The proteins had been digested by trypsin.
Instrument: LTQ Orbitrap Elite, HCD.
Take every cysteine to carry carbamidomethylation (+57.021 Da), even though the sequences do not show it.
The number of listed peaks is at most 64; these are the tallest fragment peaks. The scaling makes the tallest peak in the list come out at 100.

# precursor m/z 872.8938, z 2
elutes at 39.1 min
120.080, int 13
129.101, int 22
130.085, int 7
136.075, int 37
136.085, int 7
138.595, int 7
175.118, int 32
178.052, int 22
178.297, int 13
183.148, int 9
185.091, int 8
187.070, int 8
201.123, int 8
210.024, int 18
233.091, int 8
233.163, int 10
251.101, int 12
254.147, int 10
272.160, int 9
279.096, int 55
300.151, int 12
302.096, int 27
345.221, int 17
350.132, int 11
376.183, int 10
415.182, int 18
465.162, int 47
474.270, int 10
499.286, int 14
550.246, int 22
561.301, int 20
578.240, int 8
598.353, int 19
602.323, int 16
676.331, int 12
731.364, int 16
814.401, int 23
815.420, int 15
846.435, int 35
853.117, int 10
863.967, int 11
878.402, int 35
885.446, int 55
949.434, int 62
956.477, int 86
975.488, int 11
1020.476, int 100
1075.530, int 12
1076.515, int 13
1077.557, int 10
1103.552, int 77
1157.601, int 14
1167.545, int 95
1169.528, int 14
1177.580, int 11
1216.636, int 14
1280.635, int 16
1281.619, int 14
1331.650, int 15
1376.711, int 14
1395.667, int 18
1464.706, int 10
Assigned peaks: immonium F 120.080 | immonium Y 136.075 | y1 175.118 | internal-DA 187.070 | a2 251.101 | b2 279.096 | internal-DAD 302.096 | y3 345.221 | b3 350.132 | internal-DLF 376.183 | internal-DADL 415.182 | b4 465.162 | y4 474.270 | a5 550.246 | b5 578.240 | y5 602.323 | y6 731.364 | y7-CH4SO 814.401 | y7 878.402 | y8 949.434 | y9-CH4SO 956.477 | y9 1020.476 | y10 1167.545 | y11 1280.635 | y12-CH4SO 1331.650 | y12 1395.667
Match: YDADLFAAM(+15.99)EQEAVR [99%]
Mods: oxidation on M9
Monoisotopic mass: 1743.7774 Da
Share of listed intensity explained: 58%
Cleavages seen: 12 of 14
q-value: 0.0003
Observed mass: 1743.773 Da
Order not fixed by the main ion series: Y1-D2, A13-V14